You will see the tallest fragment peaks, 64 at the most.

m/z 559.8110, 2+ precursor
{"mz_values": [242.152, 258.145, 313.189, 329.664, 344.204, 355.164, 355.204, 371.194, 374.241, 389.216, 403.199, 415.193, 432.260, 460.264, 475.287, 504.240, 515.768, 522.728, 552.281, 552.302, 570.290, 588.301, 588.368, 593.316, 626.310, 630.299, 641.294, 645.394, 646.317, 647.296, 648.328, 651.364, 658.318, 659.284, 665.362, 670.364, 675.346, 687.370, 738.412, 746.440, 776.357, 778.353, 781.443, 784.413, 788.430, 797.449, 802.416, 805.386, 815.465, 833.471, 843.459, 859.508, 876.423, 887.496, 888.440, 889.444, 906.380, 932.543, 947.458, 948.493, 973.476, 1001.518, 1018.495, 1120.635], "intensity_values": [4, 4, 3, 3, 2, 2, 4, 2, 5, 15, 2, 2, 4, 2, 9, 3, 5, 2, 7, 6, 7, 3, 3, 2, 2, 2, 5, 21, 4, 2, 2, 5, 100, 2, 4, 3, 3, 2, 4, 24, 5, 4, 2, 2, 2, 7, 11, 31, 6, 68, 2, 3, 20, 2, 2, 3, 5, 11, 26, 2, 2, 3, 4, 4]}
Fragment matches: 374.241 -> y4, 475.287 -> y5 +T, 588.368 -> y6 +L, 645.394 -> y7 +G, 746.440 -> y8 +T, 833.471 -> y9 +S, 932.543 -> y10 +V, 815.465 -> y9-H2O, 355.164 -> b4-H2O, 626.310 -> b7-H2O, 258.145 -> a3
Candidates:
1. DAVSTGLTGAVK, secure
PTMs: none
Elemental formula: C47H83N13O18
Theoretical neutral mass: 1117.5979 Da
Error: +8.5 ppm
Intensity explained: 30%
Cleavages seen: 7 of 11
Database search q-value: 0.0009
Protein: Perilipin-4 (PLIN4, Q96Q06)
Residues: 764-775
Observed mass: 1117.607 Da

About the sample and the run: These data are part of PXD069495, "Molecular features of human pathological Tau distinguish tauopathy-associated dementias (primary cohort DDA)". The sample analysed here came from Homo sapiens. Recorded for this sample: material: cerebral cortex; clinical group: Alzheimer disease; extract: sarkosyl-insoluble fraction. Digestion protease: trypsin. MS instrument: timsTOF Pro.